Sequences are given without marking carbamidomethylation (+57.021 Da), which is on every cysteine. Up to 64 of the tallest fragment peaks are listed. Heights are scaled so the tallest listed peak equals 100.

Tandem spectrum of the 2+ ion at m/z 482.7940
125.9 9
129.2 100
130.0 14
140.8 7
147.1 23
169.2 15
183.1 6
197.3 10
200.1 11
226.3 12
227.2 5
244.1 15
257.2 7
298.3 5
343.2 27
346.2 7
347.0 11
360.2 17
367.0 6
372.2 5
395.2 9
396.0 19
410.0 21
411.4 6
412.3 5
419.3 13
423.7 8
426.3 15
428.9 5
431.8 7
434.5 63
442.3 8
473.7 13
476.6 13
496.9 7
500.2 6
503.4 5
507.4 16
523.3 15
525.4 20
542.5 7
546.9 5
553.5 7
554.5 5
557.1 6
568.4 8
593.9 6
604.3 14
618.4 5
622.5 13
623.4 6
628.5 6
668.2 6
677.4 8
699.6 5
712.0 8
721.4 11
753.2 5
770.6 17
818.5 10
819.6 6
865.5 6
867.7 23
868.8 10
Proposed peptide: KAFEKTLK (50%); TLKVTFQK (15%); KAFKTIEK (10%)
More than one sequence is compatible with the scan.
Measured neutral mass: 963.573 Da
Assigned peaks (top candidate): 129.2 y1-H2O, 147.1 y1, 183.1 b2-NH3, 200.1 b2, 343.2 y3-H2O, 347.0 b3, 473.7 precursor-H2O 2+, 604.3 b5, 618.4 y5, 677.4 a6, 818.5 b7, 819.6 b7 iso1

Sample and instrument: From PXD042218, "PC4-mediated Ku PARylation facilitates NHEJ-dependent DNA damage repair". In terms of species, the sample is from Homo sapiens. Recorded for this sample: strain: Huh7; material: cell lysate; treatment: immunoprecipitation with anti-PC4 antibody; extract: anti-PC4 immunoprecipitate. Proteins were proteolysed with trypsin. MS/MS on Orbitrap Fusion, fragmentation by HCD. MS2 resolution: low (0.5 m/z tolerance).